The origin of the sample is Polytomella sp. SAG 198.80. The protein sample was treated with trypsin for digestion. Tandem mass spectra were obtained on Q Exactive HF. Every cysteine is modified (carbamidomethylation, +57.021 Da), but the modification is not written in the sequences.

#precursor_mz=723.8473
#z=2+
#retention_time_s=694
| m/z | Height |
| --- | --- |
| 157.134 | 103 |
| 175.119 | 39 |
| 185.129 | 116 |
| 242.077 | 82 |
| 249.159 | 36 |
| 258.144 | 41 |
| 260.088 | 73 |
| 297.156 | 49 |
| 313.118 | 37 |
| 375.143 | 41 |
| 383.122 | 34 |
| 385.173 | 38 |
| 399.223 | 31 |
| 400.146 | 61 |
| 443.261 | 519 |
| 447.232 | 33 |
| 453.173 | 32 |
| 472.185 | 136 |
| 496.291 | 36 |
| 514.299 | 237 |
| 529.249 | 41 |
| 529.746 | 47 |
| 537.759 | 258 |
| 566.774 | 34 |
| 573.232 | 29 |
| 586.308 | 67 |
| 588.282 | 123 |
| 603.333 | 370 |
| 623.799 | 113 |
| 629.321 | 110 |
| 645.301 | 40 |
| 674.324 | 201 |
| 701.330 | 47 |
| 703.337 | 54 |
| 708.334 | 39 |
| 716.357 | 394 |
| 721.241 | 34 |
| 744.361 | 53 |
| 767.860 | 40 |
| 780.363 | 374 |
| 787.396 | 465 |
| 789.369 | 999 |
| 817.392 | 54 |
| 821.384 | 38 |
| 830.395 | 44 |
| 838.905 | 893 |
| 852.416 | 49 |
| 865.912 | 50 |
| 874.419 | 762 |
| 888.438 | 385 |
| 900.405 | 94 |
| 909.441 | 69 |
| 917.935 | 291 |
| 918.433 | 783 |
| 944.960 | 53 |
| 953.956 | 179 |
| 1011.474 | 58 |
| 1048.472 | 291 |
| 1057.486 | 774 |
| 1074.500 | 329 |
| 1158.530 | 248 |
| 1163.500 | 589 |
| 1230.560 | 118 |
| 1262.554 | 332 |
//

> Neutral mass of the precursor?
1445.680 Da, obtained as 2 × (m/z − 1.00728).

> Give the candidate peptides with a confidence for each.
1) AIVDCTASDAPAQK	confident

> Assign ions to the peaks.
1163.500: y11; 443.261: y4; 787.396: y8; 716.357: y7; 888.438: y9; 1048.472: y10; 514.299: y5; 185.129: b2; 629.321: y6; 157.134: a2; 297.156: PAQ internal; 258.144: y2-NH3; 399.223: b4

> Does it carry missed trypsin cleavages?
Missed cleavages: none.